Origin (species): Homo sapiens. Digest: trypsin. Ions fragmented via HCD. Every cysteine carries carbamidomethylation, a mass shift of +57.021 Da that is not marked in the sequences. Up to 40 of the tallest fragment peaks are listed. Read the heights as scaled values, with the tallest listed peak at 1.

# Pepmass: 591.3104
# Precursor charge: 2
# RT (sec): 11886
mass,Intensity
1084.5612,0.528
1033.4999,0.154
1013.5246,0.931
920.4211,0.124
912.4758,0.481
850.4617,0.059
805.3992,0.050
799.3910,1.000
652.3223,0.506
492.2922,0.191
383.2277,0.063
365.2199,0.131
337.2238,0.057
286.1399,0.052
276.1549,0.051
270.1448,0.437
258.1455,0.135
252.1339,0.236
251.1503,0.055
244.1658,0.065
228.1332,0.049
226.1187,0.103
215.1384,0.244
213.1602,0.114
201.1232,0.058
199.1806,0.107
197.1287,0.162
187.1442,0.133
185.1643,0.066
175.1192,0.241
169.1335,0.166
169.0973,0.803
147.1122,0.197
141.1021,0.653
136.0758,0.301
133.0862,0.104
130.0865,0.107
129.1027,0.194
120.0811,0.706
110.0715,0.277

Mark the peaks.
120.0811,immonium F
141.1021,a2
169.0973,b2
175.1192,y1
187.1442,int. TL-CO
197.1287,int. TL-H2O
215.1384,int. TL
252.1339,b3-H2O
270.1448,b3
365.2199,b4-H2O
383.2277,b4
492.2922,y4
652.3223,y5
799.3910,y6
912.4758,y7
1013.5246,y8
1084.5612,y9

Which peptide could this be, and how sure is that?
PATLFCFAVR
Estimated confidence: high

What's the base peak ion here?
For m/z 799.3910, the assignment is y6: the last 6 residues (FCFAVR), charge 1+.